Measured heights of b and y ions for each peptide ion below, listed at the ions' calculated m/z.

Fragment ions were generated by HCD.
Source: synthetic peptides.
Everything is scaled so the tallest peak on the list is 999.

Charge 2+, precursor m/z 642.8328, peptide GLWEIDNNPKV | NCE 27
118.086	18	y(1)
171.113	77	b(2)
246.181	66	y(2)
343.234	284	y(3)
357.192	229	b(3)
457.277	78	y(4)
486.235	202	b(4)
557.780	298	y(9)^2
571.320	207	y(5)
599.319	46	b(5)
686.347	618	y(6)
799.431	999	y(7)
928.473	892	y(8)
942.432	18	b(8)
1114.553	314	y(9)

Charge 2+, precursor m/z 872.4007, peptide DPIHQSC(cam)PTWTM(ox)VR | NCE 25
175.119	29	y(1)
463.230	128	b(4)
522.270	22	y(4)
591.289	111	b(5)
678.321	75	b(6)
709.819	724	y(11)^2
766.361	129	y(12)^2
814.887	999	y(13)^2
838.351	86	b(7)
906.450	159	y(7)
1066.481	73	y(8)
1153.513	223	y(9)
1281.571	188	y(10)
1418.630	70	y(11)

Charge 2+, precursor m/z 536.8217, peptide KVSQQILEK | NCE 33
147.113	236	y(1)
228.171	98	b(2)
276.155	202	y(2)
286.164	29	b(5)^2
315.203	19	b(3)
342.706	14	b(6)^2
389.239	211	y(3)
423.240	5	y(7)^2
502.324	114	y(4)
571.320	139	b(5)
630.382	75	y(5)
684.404	186	b(6)
758.441	56	y(6)
797.488	134	b(7)
845.473	999	y(7)
926.531	103	b(8)
944.541	417	y(8)

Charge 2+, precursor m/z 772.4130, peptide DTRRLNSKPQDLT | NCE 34
120.066	9	y(1)
217.082	7	b(2)
233.150	10	y(2)
373.183	27	b(3)
378.709	5	b(6)^2
422.225	10	b(7)^2
476.235	13	y(4)
486.273	109	b(8)^2
529.284	28	b(4)
534.799	18	b(9)^2
573.288	190	y(5)
586.325	6	y(10)^2
598.828	528	b(10)^2
642.368	45	b(5)
656.342	999	b(11)^2
664.376	69	y(11)^2
701.383	34	y(6)
712.884	111	b(12)^2
714.900	622	y(12)^2
756.411	28	b(6)
788.415	8	y(7)
843.443	63	b(7)
971.538	34	b(8)
1171.643	10	y(10)

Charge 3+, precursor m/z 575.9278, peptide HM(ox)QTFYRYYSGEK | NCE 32
147.113	999	y(1)
276.155	105	y(2)
285.102	343	b(2)
331.142	108	b(5)^2
333.177	168	y(3)
420.209	158	y(4)
490.724	49	b(7)^2
514.208	54	b(4)
572.256	48	b(8)^2
583.272	108	y(5)
606.788	148	y(9)^2
653.787	145	b(9)^2
657.312	156	y(10)^2
661.276	100	b(5)
697.303	115	b(10)^2
721.341	655	y(11)^2
725.814	221	b(11)^2
746.336	177	y(6)
790.335	462	b(12)^2
794.859	514	y(12)^2
1065.500	47	y(8)
1212.568	50	y(9)
1313.616	103	y(10)